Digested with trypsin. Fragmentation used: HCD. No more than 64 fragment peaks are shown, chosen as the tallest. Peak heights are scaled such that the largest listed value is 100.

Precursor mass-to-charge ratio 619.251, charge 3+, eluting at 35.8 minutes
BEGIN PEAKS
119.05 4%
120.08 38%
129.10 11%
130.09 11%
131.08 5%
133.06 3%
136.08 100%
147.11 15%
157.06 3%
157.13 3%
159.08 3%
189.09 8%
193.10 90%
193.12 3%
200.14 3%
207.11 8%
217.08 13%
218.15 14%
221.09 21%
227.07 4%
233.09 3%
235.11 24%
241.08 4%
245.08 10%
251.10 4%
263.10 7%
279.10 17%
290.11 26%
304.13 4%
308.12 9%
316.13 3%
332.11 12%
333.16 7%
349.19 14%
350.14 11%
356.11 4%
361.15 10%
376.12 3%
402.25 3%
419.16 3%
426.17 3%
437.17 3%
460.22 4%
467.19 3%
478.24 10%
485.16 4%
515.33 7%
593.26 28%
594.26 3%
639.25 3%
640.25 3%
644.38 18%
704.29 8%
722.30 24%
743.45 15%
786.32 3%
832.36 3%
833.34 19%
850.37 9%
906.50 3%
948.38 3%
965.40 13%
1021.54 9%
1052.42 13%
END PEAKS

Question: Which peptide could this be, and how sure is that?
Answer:
* GYSAYDFSDQEDEMAK (99%)

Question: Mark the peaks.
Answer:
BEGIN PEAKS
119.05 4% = none
120.08 38% = Imm-F
129.10 11% = y1-H2O
130.09 11% = y1-NH3
131.08 5% = internal-SA-CO
133.06 3% = none
136.08 100% = Imm-Y
147.11 15% = y1
157.06 3% = none
157.13 3% = none
159.08 3% = internal-SA
189.09 8% = none
193.10 90% = a2
193.12 3% = none
200.14 3% = y2-H2O
207.11 8% = internal-AY-CO
217.08 13% = internal-ED-CO
218.15 14% = y2
221.09 21% = b2
227.07 4% = internal-ED-H2O
233.09 3% = internal-YS-H2O
235.11 24% = internal-AY
241.08 4% = none
245.08 10% = internal-ED
251.10 4% = internal-YS
263.10 7% = internal-DF
279.10 17% = internal-YD
290.11 26% = b3-H2O
304.13 4% = none
308.12 9% = b3
316.13 3% = none
332.11 12% = none
333.16 7% = none
349.19 14% = y3
350.14 11% = internal-AYD
356.11 4% = none
361.15 10% = b4-H2O
376.12 3% = internal-DEM
402.25 3% = none
419.16 3% = none
426.17 3% = internal-YDF
437.17 3% = none
460.22 4% = y4-H2O
467.19 3% = none
478.24 10% = y4
485.16 4% = none
515.33 7% = none
593.26 28% = y5
594.26 3% = none
639.25 3% = b6-H2O
640.25 3% = none
644.38 18% = none
704.29 8% = y6-H2O
722.30 24% = y6
743.45 15% = none
786.32 3% = b7-H2O
832.36 3% = y7-H2O
833.34 19% = y7-NH3
850.37 9% = y7
906.50 3% = none
948.38 3% = none
965.40 13% = y8
1021.54 9% = none
1052.42 13% = y9
END PEAKS

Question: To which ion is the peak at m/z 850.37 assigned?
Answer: m/z 850.37 = y7; the last 7 residues (QEDEMAK), charge 1+.

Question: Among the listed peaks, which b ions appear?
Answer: b2 and b3.

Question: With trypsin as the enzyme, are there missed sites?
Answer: Missed sites: 0.

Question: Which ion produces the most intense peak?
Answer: m/z: 136.08 | Ion: Imm-Y | Description: the immonium ion of tyrosine